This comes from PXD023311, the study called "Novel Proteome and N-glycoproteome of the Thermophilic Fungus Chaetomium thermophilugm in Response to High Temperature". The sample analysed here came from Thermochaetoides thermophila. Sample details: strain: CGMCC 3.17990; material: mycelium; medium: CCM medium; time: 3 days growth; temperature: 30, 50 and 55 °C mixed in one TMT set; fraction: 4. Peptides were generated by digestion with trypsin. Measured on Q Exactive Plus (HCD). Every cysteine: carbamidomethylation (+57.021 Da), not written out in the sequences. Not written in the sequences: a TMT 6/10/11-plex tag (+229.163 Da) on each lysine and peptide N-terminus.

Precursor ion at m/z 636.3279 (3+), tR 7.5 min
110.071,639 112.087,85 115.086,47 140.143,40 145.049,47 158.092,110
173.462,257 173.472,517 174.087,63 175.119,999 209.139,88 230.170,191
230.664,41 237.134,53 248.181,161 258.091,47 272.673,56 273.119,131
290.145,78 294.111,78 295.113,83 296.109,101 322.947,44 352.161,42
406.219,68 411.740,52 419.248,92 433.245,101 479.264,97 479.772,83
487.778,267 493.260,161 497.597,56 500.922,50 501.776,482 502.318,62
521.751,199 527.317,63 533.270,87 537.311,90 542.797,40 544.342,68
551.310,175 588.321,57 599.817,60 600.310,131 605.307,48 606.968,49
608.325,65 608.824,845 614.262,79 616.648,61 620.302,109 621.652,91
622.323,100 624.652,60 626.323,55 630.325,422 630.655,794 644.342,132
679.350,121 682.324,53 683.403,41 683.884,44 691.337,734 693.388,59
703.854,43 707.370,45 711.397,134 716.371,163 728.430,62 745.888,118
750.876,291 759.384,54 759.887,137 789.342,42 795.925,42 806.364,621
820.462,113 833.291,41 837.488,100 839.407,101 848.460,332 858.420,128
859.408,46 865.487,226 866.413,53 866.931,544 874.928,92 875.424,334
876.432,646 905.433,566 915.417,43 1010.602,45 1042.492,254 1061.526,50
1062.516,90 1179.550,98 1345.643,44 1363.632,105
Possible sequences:
#1 GTRPSHHVDASGSVDR	99%
Elemental formula: C75[13C]4H128N27[15N]O27
Calculated monoisotopic mass: 1905.9608 Da
Mass error: +0.5 ppm
Cleavages seen: 12 of 15
From protein: 40S ribosomal protein S19-like protein (CTHT_0071200, G0SFK8)
Location: 87-102
Measured neutral mass: 1905.962 Da
Residues whose order the peaks leave open: G1-R3, P4-S5
Peaks accounted for:
175.119	y(1)
290.145	y(2)
533.270	y(5)
620.302	y(6)
691.337	y(7)
806.364	y(8)
905.433	y(9)
1042.492	y(10)
521.751	y(10)++
1179.550	y(11)
1363.632	y(13)
682.324	y(13)++
544.342	b(3)
272.673	b(3)++
728.430	b(5)
865.487	b(6)
433.245	b(6)++
501.776	b(7)++
551.310	b(8)++
608.824	b(9)++
644.342	b(10)++
716.371	b(12)++
759.887	b(13)++
866.931	b(15)++
158.092	y(1)-NH3
273.119	y(2)-NH3
789.342	y(8)-NH3
1345.643	y(13)-H2O
527.317	b(3)-NH3
711.397	b(5)-NH3
848.460	b(6)-NH3
493.260	b(7)-NH3++
542.797	b(8)-NH3++
599.817	b(9)-H2O++
600.310	b(9)-NH3++
679.350	b(11)-NH3++
707.370	b(12)-H2O++
750.876	b(13)-H2O++
858.420	b(15)-NH3++
837.488	a(6)
630.325	precursor-H2O+++
630.655	precursor-NH3+++
209.139	int(HV-CO)
237.134	int(HV)
352.161	int(HVD)
110.071	immonium H
112.087	immonium R-NH3
230.170	intact tag